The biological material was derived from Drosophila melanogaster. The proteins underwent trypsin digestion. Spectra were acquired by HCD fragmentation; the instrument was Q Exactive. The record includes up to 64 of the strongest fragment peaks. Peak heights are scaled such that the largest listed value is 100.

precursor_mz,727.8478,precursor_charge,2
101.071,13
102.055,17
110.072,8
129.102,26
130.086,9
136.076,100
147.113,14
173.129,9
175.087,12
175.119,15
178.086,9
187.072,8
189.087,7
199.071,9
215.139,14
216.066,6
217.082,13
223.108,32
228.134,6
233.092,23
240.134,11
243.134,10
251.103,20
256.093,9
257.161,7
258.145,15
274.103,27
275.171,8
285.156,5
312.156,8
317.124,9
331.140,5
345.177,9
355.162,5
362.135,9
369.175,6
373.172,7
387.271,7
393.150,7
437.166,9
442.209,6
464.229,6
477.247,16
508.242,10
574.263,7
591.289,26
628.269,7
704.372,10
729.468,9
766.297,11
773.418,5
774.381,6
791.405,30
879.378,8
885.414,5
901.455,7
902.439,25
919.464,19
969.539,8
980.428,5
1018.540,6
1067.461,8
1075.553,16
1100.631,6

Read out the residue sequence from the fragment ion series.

A precursor at m/z 727.8478 with charge 2+ means a neutral mass of 1453.681 Da.

y series, read from the C-terminus, beginning at water plus a proton (19.018):
y1 147.113: +128.095 = K
y2 275.171: +128.058 = Q
y ion 477.247: +202.076 = a gap, perhaps A + M, or C + V, or D + S, or T + T
y ion 591.289: +114.042 = N
y ion 704.372: +113.083 = L/I
y ion 791.405: +87.033 = S
y ion 919.464: +128.059 = Q
y ion 1018.540: +99.076 = V
y ion 1075.553: +57.013 = G
MH+ exceeds the last y ion by 379.14, corresponding to a gap that this step does not resolve

b series read N-terminus first; origin at a proton (1.007):
b2 251.103: +250.096 = a gap, perhaps C + F, or S + Y
b ion 437.166: +186.063 = a gap, perhaps W, or A + D, or E + G

b 251.103 plus y 1075.553 differs from the neutral mass plus two protons by 129.04 = E

Result: <gap 250.096>EGVQSLN<gap 202.076>QK, incomplete where a mass is shown. Leu and Ile weigh the same, so both are written L.

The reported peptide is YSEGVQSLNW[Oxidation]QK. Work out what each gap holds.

250.096: YS, 250.095 by calculation
202.076: W[Oxidation], 202.074 by calculation
The whole peptide comes to 1453.684 Da, against 1453.681 measured.

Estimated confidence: 90%
Fragment matches:
mz,ion
101.071,Q immonium
102.055,E immonium
129.102,y1-H2O
130.086,y1-NH3
136.076,Y immonium
147.113,y1
187.072,internal-EG
189.087,internal-SE-CO
199.071,internal-SE-H2O
217.082,internal-SE
223.108,a2
228.134,internal-VQ
233.092,b2-H2O
251.103,b2
256.093,internal-SEG-H2O
257.161,y2-H2O
258.145,y2-NH3
274.103,internal-SEG
275.171,y2
285.156,internal-GVQ
317.124,internal-NW[Oxidation]
331.140,internal-W[Oxidation]Q
362.135,b3-H2O
373.172,internal-SEGV
437.166,b4
477.247,y3
574.263,y4-NH3
591.289,y4
704.372,y5
774.381,y6-NH3
791.405,y6
901.455,y7-H2O
902.439,y7-NH3
919.464,y7
1018.540,y8
1075.553,y9